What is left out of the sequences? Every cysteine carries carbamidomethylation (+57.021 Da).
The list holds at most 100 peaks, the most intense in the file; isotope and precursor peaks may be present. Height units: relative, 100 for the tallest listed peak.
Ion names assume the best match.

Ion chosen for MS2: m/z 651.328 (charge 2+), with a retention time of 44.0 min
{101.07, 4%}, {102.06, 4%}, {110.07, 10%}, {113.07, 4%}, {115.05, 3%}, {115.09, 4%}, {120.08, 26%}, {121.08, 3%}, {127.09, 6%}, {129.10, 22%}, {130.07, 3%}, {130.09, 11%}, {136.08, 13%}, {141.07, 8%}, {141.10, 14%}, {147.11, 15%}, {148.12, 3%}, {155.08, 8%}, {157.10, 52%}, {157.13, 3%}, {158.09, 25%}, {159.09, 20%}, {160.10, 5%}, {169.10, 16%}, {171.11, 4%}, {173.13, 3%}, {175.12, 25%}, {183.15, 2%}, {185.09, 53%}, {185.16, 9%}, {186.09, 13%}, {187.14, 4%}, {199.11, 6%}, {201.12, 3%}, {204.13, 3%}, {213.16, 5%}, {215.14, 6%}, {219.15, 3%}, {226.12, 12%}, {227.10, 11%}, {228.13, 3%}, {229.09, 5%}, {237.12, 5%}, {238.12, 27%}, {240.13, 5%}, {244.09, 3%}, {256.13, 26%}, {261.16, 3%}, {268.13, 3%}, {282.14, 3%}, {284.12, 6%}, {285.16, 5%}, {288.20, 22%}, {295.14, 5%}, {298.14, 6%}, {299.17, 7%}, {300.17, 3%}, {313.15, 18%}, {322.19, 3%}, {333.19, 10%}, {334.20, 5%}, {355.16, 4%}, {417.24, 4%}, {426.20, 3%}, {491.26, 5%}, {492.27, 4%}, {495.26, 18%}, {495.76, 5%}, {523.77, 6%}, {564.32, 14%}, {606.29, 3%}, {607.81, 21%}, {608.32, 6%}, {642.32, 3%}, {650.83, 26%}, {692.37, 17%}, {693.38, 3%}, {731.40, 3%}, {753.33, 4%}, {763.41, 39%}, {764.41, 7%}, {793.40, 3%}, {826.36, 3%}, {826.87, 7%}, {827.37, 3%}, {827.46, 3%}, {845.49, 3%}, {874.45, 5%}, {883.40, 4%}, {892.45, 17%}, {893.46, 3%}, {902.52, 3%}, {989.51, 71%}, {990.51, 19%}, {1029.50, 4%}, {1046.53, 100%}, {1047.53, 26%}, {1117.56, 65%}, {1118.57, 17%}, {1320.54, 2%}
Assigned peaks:
* 175.12 = y_1
* 288.20 = y_2
* 417.24 = y_3
* 564.32 = y_4
* 692.37 = y_5
* 763.41 = y_6
* 892.45 = y_7
* 989.51 = y_8
* 495.26 = y_8²⁺
* 1046.53 = y_9
* 523.77 = y_9²⁺
* 1117.56 = y_10
* 607.81 = y_11²⁺
* 185.09 = b_2
* 256.13 = b_3
* 313.15 = b_4
* 158.09 = y_1-NH3
* 874.45 = y_7-H2O
* 1029.50 = y_9-NH3
* 238.12 = b_3-H2O
* 295.14 = b_4-H2O
* 157.10 = a_2
* 228.13 = a_3
* 285.16 = a_4
* 642.32 = precursor-H2O²⁺
* 127.09 = internal-GP-CO
* 141.10 = internal-PA-CO
* 155.08 = internal-GP
* 169.10 = internal-PA
* 199.11 = internal-PE-CO
* 226.12 = internal-PAG
* 227.10 = internal-PE
* 284.12 = internal-GPE
* 298.14 = internal-PEA
* 355.16 = internal-AGPE
* 426.20 = internal-PEAQ
* 101.07 = immonium Q
* 102.06 = immonium E
* 120.08 = immonium F
* 121.08 = immonium F iso1
* 495.76 = y_8²⁺ iso1
* 608.32 = y_11²⁺ iso1
* 693.38 = y_5 iso1
* 764.41 = y_6 iso1
* 893.46 = y_7 iso1
* 990.51 = y_8 iso1
* 1047.53 = y_9 iso1
* 1118.57 = y_10 iso1
Proposed sequence: SPAGPEAQFELR [very strong, 99%]
Modified residues: none | Formula: C57H88N16O19 | Share of listed intensity explained: 74% | Bonds covered: 11 of 11 | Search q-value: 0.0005 | Specificity: one end was not made by the enzyme | Order not fixed by the main ion series: none

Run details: The proteins were cleaved with trypsin. MS instrument: Q Exactive HF-X.